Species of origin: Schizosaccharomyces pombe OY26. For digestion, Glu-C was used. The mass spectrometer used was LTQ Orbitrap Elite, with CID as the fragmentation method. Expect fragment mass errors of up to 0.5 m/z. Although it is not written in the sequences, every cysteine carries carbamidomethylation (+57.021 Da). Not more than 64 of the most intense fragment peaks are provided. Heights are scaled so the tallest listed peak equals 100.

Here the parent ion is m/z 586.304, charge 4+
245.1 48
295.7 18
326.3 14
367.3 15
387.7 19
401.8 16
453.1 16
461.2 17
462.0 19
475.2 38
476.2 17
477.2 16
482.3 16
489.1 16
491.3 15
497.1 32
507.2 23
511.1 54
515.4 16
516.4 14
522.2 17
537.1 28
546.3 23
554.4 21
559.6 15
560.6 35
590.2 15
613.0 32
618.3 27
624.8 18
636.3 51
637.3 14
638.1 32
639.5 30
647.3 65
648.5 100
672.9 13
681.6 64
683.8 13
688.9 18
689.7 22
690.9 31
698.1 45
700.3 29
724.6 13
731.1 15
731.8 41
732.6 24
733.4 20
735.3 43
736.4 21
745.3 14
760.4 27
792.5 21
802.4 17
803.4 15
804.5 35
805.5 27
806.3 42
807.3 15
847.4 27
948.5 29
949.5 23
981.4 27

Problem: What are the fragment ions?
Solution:
245.1  y2 +PE
453.1  y4 +AH
590.2  y5 +H
295.7  y5^2+
647.3  y6 +G
760.4  y7 +L
847.4  y8 +S
948.5  y9 +T
638.1  y13^2+
681.6  y14^2+ +S
731.8  y15^2+ +T
618.3  b5
367.3  b6^2+ +D
491.3  b8^2+ +FT
613.0  b11^2+ +SGV
648.5  b12^2+ +A
698.1  b13^2+ +V
688.9  b13-H2O^2+
981.4  b8 or b19^2+

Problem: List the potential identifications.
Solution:
- GRKYIDFTSGVAVTSLGHAHPE | secure, 99%

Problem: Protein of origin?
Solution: Probable acetylornithine aminotransferase, mitochondrial (arg1, O74548), residues 71 to 92.